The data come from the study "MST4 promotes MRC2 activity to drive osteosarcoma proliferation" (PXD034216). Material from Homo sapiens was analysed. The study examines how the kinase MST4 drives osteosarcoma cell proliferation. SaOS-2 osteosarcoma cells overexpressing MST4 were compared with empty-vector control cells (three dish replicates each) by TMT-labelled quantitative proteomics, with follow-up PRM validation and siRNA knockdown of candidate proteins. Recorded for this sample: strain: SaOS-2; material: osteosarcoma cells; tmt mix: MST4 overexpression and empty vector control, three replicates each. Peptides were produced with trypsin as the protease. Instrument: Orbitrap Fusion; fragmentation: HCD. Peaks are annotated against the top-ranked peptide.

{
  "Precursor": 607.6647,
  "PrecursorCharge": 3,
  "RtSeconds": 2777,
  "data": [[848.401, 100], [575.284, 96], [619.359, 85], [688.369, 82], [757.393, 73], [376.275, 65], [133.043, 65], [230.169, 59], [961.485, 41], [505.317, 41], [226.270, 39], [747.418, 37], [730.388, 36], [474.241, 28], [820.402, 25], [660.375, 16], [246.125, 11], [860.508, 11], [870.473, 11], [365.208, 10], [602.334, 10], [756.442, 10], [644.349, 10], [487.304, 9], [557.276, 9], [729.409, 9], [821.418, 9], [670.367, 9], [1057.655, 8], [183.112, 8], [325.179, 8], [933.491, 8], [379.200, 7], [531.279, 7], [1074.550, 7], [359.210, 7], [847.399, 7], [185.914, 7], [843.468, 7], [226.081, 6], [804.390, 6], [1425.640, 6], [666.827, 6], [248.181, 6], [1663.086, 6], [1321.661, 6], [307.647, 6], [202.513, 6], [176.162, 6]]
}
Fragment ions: y1 376.275; y2 505.317; y3 619.359; y4 747.418; y5 860.508; b1 359.210; b2 474.241; b3 575.284; b4 688.369; b5 848.401; b6 961.485; y2-H2O 487.304; y3-NH3 602.334; y4-H2O 729.409; y4-NH3 730.388; y4-H2O++ 365.208; y5-NH3 843.468; b3-H2O 557.276; b4-H2O 670.367; a4 660.375; a5 820.402; a6 933.491; immonium C(cam) 133.043; tag ion 230.169
What it could be: {"[+229.1629]-EDTIC[+57.0215]LLQNEK[+229.1629]": "high, 99%"}
Modified residues: a TMT 6/10/11-plex tag on the N-terminus, carbamidomethylation on C5 and a TMT 6/10/11-plex tag on K11
Bond coverage: 10 of 10
Taxon: Homo sapiens
Precursor neutral mass: 1819.972 Da
Residues the ladder does not order: none